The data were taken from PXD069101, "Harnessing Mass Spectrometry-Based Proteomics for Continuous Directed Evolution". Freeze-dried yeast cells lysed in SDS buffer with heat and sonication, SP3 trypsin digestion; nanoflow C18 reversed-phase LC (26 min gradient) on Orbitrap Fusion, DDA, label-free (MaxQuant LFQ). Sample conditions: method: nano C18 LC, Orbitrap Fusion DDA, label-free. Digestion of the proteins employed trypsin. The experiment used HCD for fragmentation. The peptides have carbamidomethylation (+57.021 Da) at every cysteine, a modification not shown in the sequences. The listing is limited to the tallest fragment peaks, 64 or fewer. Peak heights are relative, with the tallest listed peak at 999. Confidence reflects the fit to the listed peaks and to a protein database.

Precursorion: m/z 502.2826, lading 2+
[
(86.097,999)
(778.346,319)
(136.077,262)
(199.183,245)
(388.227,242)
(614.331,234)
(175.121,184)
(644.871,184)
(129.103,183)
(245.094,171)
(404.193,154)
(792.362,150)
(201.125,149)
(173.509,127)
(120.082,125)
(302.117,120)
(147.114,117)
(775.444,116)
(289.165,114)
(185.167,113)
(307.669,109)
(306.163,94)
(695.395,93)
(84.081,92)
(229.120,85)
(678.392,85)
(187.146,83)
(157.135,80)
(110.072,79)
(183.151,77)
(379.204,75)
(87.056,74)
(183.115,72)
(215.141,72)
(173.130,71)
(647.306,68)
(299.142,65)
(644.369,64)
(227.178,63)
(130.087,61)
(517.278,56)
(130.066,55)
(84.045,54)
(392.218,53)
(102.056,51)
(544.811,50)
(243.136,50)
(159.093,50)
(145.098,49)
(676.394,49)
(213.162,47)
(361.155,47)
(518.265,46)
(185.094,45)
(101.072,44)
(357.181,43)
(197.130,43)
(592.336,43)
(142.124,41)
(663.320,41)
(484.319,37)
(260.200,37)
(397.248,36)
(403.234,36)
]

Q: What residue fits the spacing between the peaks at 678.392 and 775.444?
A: Observed 97.052, residue mass 97.053, matched to proline (P).

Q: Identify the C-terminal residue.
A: Lysine, symbol K.

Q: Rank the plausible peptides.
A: LDPSLVMTK
Reliability: 0.95
Other possibilities: none

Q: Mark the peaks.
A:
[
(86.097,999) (L/I immonium)
(778.346,319) (none)
(136.077,262) (none)
(199.183,245) (none)
(388.227,242) (y7^2+)
(614.331,234) (none)
(175.121,184) (none)
(644.871,184) (none)
(129.103,183) (y1-H2O)
(245.094,171) (none)
(404.193,154) (none)
(792.362,150) (none)
(201.125,149) (a2)
(173.509,127) (none)
(120.082,125) (none)
(302.117,120) (none)
(147.114,117) (y1)
(775.444,116) (y7)
(289.165,114) (none)
(185.167,113) (none)
(307.669,109) (none)
(306.163,94) (none)
(695.395,93) (none)
(84.081,92) (K-NH3 immonium)
(229.120,85) (b2)
(678.392,85) (y6)
(187.146,83) (none)
(157.135,80) (none)
(110.072,79) (none)
(183.151,77) (none)
(379.204,75) (y3)
(87.056,74) (none)
(183.115,72) (none)
(215.141,72) (none)
(173.130,71) (none)
(647.306,68) (none)
(299.142,65) (none)
(644.369,64) (none)
(227.178,63) (none)
(130.087,61) (y1-NH3)
(517.278,56) (none)
(130.066,55) (none)
(84.045,54) (none)
(392.218,53) (none)
(102.056,51) (none)
(544.811,50) (none)
(243.136,50) (none)
(159.093,50) (none)
(145.098,49) (none)
(676.394,49) (none)
(213.162,47) (none)
(361.155,47) (none)
(518.265,46) (none)
(185.094,45) (none)
(101.072,44) (none)
(357.181,43) (none)
(197.130,43) (none)
(592.336,43) (none)
(142.124,41) (none)
(663.320,41) (none)
(484.319,37) (none)
(260.200,37) (none)
(397.248,36) (internal PSLV)
(403.234,36) (none)
]

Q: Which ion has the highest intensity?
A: Ion L/I immonium is the peak at m/z 86.097: the immonium ion of leucine or isoleucine.

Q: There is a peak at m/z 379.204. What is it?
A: mz=379.204; ion=y3; description=the last 3 residues (MTK), charge 1+